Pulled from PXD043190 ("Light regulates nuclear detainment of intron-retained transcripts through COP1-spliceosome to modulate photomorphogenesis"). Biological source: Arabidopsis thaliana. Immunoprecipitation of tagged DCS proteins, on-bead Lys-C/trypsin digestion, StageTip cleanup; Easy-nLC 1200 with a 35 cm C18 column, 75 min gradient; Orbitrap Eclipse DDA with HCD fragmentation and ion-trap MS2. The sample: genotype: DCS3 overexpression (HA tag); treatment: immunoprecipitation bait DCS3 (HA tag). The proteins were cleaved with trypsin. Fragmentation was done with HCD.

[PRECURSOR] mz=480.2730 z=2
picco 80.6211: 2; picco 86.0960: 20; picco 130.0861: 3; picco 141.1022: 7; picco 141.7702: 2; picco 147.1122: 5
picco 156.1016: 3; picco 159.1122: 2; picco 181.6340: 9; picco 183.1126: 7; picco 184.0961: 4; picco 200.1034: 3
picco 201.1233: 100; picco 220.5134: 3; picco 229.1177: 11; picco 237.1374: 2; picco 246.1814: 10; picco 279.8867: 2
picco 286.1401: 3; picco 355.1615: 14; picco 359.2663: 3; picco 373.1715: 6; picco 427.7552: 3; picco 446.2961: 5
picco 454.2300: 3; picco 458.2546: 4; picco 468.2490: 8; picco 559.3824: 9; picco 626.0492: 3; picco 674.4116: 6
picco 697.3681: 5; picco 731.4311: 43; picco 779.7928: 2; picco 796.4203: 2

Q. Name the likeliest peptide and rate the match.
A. DLGDLSIVK
Match confidence: near certain

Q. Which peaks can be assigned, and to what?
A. a2 at 201.1233, y7 at 731.4311, imm L/I at 86.0960, b2 at 229.1177, y2 at 246.1814, y5 at 559.3824, y6 at 674.4116, internal GDLS at 373.1715, y4 at 446.2961, y1 at 147.1122, b3 at 286.1401, y3 at 359.2663, y1-NH3 at 130.0861

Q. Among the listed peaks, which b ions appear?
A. b2 and b3.

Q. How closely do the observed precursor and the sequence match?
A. Calc. m/z 480.2740, error -2.1 ppm.

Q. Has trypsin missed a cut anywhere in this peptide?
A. There are none.

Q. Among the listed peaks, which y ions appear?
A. y1, y2, y3, y4, y5, y6 and y7.